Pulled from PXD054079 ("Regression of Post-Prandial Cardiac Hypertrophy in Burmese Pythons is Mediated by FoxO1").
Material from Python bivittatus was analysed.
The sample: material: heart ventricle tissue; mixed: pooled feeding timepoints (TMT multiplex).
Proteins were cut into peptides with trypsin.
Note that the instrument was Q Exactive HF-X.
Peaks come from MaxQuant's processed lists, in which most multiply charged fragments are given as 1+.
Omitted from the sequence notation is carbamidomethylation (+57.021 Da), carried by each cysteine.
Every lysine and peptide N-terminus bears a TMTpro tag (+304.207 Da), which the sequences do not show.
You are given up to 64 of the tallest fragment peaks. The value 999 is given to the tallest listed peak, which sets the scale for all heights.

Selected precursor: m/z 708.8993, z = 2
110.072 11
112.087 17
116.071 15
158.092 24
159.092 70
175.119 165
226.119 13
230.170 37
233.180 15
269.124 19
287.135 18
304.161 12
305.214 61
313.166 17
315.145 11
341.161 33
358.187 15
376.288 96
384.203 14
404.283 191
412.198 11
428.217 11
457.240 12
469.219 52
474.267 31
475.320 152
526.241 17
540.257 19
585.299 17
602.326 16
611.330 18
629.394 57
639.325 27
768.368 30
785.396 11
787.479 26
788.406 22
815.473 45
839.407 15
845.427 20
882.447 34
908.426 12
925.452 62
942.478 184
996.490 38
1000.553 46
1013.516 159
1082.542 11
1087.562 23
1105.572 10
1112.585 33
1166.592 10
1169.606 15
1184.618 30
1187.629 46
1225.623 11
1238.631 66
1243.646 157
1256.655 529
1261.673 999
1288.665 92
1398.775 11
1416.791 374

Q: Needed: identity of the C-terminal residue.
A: Arginine, symbol R.

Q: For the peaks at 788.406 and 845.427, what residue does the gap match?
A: The residue mass of glycine (G) is 57.021, which matches the gap of 57.021.

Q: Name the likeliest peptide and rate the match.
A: VAPGWQGLER (99%)

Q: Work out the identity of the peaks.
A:
- y1+ +R, 175.12
- y2+ +E, 304.16
- y4+ +GL, 474.27
- y5+ +Q, 602.33
- y6+ +W, 788.41
- y7+ +G, 845.43
- y8+ +P, 942.48
- y9+ +A, 1013.52
- b1+ +V, 404.28
- b2+ +A, 475.32
- b4+ +PG, 629.39
- b5+ +W, 815.47
- b7+ +QG, 1000.55
- y1-NH3+, 158.09
- y2-NH3+, 287.14
- y4-NH3+, 457.24
- y5-NH3+, 585.30
- y8-NH3+, 925.45
- y9-NH3+, 996.49
- a1+, 376.29
- a5+, 787.48
- precursor+, 1416.79
- int. APG, 226.12
- int. PGW, 341.16
- int. APGW, 412.20
- int. QGLE, 428.22
- int. PGWQ, 469.22
- int. PGWQG, 526.24
- int. PGWQGL, 639.33
- immonium R-NH3, 112.09
- immonium W, 159.09
- intact tag, 305.21

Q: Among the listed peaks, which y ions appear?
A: y1, y2, y4, y5, y6, y7, y8 and y9.

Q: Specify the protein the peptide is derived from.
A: Microtubule-associated protein (MAP4, A0A9F5IVT9), residues 1049 to 1058.

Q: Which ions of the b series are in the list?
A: b1, b2, b4, b5 and b7.